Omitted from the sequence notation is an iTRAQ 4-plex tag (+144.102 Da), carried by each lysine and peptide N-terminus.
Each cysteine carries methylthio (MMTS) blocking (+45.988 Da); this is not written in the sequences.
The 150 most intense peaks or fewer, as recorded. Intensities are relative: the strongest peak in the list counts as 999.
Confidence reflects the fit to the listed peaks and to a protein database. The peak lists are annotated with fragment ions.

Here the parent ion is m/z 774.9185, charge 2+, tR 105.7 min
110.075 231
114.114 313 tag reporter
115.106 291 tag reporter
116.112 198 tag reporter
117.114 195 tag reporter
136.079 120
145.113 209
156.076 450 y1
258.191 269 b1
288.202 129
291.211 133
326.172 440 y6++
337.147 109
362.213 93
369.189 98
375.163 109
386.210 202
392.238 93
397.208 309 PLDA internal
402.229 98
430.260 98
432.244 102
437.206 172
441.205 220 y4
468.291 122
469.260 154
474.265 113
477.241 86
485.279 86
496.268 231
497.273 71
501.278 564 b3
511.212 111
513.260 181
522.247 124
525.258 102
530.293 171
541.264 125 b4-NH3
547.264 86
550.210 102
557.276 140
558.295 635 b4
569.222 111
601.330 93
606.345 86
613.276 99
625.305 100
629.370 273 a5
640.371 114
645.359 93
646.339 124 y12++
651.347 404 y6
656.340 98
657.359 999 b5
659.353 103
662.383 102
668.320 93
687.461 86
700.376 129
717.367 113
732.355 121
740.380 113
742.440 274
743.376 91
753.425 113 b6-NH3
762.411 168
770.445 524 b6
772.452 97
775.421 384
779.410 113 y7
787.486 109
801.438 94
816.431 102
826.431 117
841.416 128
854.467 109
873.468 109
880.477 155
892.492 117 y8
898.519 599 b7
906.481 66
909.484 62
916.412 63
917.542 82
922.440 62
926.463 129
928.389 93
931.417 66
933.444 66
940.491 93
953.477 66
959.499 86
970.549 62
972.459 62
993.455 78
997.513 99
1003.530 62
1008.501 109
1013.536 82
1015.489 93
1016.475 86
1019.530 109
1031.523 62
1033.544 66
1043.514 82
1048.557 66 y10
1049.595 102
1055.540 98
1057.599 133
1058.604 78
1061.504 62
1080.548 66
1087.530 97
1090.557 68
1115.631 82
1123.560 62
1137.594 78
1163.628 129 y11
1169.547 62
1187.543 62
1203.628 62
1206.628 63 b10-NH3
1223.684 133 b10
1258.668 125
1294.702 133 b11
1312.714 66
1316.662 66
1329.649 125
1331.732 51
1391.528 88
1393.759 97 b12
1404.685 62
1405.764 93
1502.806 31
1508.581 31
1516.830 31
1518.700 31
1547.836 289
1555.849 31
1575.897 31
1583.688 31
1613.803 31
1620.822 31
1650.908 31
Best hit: LQDGVLQPLDAVH
ID confidence: confident
Alternatives: -
PTMs: only the fixed ones
Elemental formula: C66[13C]3H113N18[15N]O21
Monoisotopic mass: 1547.8429 Da
Explained intensity: 40%
Bonds covered: 11 of 12
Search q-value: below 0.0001
From protein: ABC transporter ATP-binding protein (DN052_05830, A0A2W1K6A3)
Position in protein: 219-231
Taxon: Acidithiobacillus ferrooxidans

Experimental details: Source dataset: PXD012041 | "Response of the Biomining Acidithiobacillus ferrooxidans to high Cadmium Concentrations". Sample species: Acidithiobacillus ferrooxidans ATCC 53993. The study asks how the biomining acidophile Acidithiobacillus ferrooxidans ATCC 53993 copes with high cadmium concentrations. Cells grown without cadmium, cells adapted to 100 mM CdSO4 and cells given a 60 min shock in 75 mM CdSO4 were compared by iTRAQ 4-plex quantitative proteomics. The three labelled samples were pooled into one mix, which was injected three times as technical replicates. Conditions of this sample: strain: ATCC 53993; material: cells; itraq mix: control (114), adapted to 100 mM CdSO4 (115), 60 min shock in 75 mM CdSO4 (116). Proteins were proteolysed with trypsin. Instrument used: TripleTOF 5600.